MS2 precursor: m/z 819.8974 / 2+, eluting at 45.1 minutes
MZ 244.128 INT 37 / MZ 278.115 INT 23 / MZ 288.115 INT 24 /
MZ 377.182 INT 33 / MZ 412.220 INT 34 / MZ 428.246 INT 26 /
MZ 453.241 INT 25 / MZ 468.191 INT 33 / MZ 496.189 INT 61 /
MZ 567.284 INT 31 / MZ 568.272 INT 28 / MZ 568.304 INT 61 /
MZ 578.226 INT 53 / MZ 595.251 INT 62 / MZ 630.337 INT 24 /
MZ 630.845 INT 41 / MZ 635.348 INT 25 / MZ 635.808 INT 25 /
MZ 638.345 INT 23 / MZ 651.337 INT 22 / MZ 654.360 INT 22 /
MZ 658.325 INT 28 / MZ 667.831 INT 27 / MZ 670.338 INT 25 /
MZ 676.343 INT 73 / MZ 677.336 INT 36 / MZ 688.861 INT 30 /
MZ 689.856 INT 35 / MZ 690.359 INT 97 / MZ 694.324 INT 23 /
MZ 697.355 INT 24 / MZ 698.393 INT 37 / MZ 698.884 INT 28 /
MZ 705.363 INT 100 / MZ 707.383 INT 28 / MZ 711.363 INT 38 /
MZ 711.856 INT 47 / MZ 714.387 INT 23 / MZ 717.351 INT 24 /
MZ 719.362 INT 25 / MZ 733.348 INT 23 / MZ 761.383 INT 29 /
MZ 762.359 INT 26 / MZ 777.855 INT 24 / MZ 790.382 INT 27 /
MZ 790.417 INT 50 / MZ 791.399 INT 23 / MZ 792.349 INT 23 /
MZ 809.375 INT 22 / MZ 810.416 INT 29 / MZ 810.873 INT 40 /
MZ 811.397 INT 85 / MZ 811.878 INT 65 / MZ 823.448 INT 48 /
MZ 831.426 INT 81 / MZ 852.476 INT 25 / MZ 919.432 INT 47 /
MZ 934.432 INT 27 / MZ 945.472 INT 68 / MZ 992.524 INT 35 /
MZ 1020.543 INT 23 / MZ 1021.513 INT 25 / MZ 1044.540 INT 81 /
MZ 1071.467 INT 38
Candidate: SMYNVVNPDMIVEK
Reliability: fairly high
Chemical formula: C71H115N17O23S2 | Mass error: +0.6 ppm | Bond coverage: 4 of 13 | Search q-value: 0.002 | Organism: Phocaeicola dorei | Order not fixed by the main ion series: S1-N4, P8-K14
Ion assignments: int. YNV = 377.182; a4 = 468.191; b4 = 496.189; b5-NH3 = 578.226; b5 = 595.251; b6 = 694.324; y6-NH3 = 717.351; precursor-NH3²⁺ = 811.397; y7 = 831.426; y8 = 945.472; y9 = 1044.540

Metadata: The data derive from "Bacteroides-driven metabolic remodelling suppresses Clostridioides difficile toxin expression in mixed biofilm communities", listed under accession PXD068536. Taxon: Phocaeicola dorei CL02T00C15. The sample: strain: CL02T00C15; medium: SAB+ broth. Digestion of the proteins employed trypsin. Tandem mass spectra were obtained on timsTOF Pro.